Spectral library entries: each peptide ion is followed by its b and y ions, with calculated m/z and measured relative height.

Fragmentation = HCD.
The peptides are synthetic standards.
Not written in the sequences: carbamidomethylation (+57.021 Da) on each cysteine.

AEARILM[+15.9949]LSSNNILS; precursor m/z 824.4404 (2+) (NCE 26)
m/z = 201.087, i = 1, annotation = b_2
m/z = 219.134, i = 9, annotation = y_2
m/z = 272.124, i = 1, annotation = b_3
m/z = 332.218, i = 1, annotation = y_3
m/z = 401.218, i = 2, annotation = b_7^2+
m/z = 428.225, i = 2, annotation = b_4
m/z = 446.261, i = 1, annotation = y_4
m/z = 457.760, i = 2, annotation = b_8^2+
m/z = 501.276, i = 4, annotation = b_9^2+
m/z = 541.309, i = 3, annotation = b_5
m/z = 544.792, i = 1, annotation = b_10^2+
m/z = 560.304, i = 1, annotation = y_5
m/z = 601.814, i = 6, annotation = b_11^2+
m/z = 647.336, i = 1, annotation = y_6
m/z = 654.393, i = 11, annotation = b_6
m/z = 658.835, i = 85, annotation = b_12^2+
m/z = 715.377, i = 100, annotation = b_13^2+
m/z = 734.368, i = 2, annotation = y_7
m/z = 771.919, i = 8, annotation = b_14^2+
m/z = 801.429, i = 11, annotation = b_7
m/z = 847.452, i = 1, annotation = y_8
m/z = 914.513, i = 17, annotation = b_8
m/z = 994.487, i = 1, annotation = y_9
m/z = 1001.545, i = 12, annotation = b_9
m/z = 1088.577, i = 5, annotation = b_10
m/z = 1202.620, i = 5, annotation = b_11
m/z = 1316.663, i = 11, annotation = b_12
m/z = 1429.747, i = 8, annotation = b_13

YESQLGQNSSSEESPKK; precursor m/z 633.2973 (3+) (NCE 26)
m/z = 147.113, i = 4, annotation = y_1
m/z = 230.150, i = 2, annotation = y_4^2+
m/z = 293.113, i = 38, annotation = b_2
m/z = 372.261, i = 6, annotation = y_3
m/z = 380.145, i = 5, annotation = b_3
m/z = 459.293, i = 4, annotation = y_4
m/z = 489.741, i = 3, annotation = y_9^2+
m/z = 508.204, i = 5, annotation = b_4
m/z = 546.762, i = 6, annotation = y_10^2+
m/z = 588.335, i = 3, annotation = y_5
m/z = 610.791, i = 2, annotation = y_11^2+
m/z = 621.288, i = 10, annotation = b_5
m/z = 639.302, i = 35, annotation = y_12^2+
m/z = 695.844, i = 22, annotation = y_13^2+
m/z = 717.378, i = 3, annotation = y_6
m/z = 759.873, i = 6, annotation = y_14^2+
m/z = 803.389, i = 100, annotation = y_15^2+
m/z = 804.410, i = 24, annotation = y_7
m/z = 806.368, i = 4, annotation = b_7
m/z = 867.911, i = 15, annotation = y_16^2+
m/z = 891.442, i = 10, annotation = y_8
m/z = 978.474, i = 5, annotation = y_9
m/z = 1092.517, i = 3, annotation = y_10
m/z = 1277.597, i = 3, annotation = y_12

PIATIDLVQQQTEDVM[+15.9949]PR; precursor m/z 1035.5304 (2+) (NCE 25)
m/z = 175.119, i = 4, annotation = y_1
m/z = 211.144, i = 16, annotation = b_2
m/z = 272.172, i = 46, annotation = y_2
m/z = 282.181, i = 37, annotation = b_3
m/z = 383.229, i = 32, annotation = b_4
m/z = 419.207, i = 47, annotation = y_3
m/z = 496.313, i = 21, annotation = b_5
m/z = 518.276, i = 20, annotation = y_4
m/z = 611.340, i = 46, annotation = b_6
m/z = 633.302, i = 28, annotation = y_5
m/z = 724.424, i = 32, annotation = b_7
m/z = 762.345, i = 17, annotation = y_6
m/z = 823.492, i = 45, annotation = b_8
m/z = 863.393, i = 34, annotation = y_7
m/z = 930.462, i = 10, annotation = y_16^2+
m/z = 951.551, i = 22, annotation = b_9
m/z = 991.451, i = 39, annotation = y_8
m/z = 1079.609, i = 17, annotation = b_10
m/z = 1119.510, i = 50, annotation = y_9
m/z = 1207.668, i = 13, annotation = b_11
m/z = 1247.568, i = 100, annotation = y_10
m/z = 1346.637, i = 54, annotation = y_11
m/z = 1437.758, i = 6, annotation = b_13
m/z = 1459.721, i = 26, annotation = y_12
m/z = 1552.785, i = 6, annotation = b_14
m/z = 1574.748, i = 51, annotation = y_13
m/z = 1651.854, i = 9, annotation = b_15
m/z = 1687.832, i = 14, annotation = y_14
m/z = 1788.880, i = 9, annotation = y_15
m/z = 1798.889, i = 6, annotation = b_16
m/z = 1859.917, i = 5, annotation = y_16

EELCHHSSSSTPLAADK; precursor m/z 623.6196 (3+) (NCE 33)
m/z = 147.113, i = 26, annotation = y_1
m/z = 259.092, i = 28, annotation = b_2
m/z = 262.140, i = 31, annotation = y_2
m/z = 307.679, i = 40, annotation = y_6^2+
m/z = 333.177, i = 26, annotation = y_3
m/z = 358.203, i = 4, annotation = y_7^2+
m/z = 403.666, i = 3, annotation = b_6^2+
m/z = 404.214, i = 33, annotation = y_4
m/z = 447.182, i = 7, annotation = b_7^2+
m/z = 490.698, i = 4, annotation = b_8^2+
m/z = 517.298, i = 14, annotation = y_5
m/z = 534.214, i = 7, annotation = b_9^2+
m/z = 577.730, i = 2, annotation = b_10^2+
m/z = 600.796, i = 12, annotation = y_12^2+
m/z = 614.351, i = 100, annotation = y_6
m/z = 628.254, i = 5, annotation = b_11^2+
m/z = 669.326, i = 21, annotation = y_13^2+
m/z = 715.398, i = 15, annotation = y_7
m/z = 733.322, i = 6, annotation = b_13^2+
m/z = 749.341, i = 28, annotation = y_14^2+
m/z = 768.841, i = 3, annotation = b_14^2+
m/z = 802.430, i = 16, annotation = y_8
m/z = 805.883, i = 27, annotation = y_15^2+
m/z = 870.404, i = 6, annotation = y_16^2+
m/z = 889.463, i = 17, annotation = y_9
m/z = 976.495, i = 13, annotation = y_10
m/z = 980.389, i = 3, annotation = b_8
m/z = 1063.527, i = 14, annotation = y_11
m/z = 1200.585, i = 8, annotation = y_12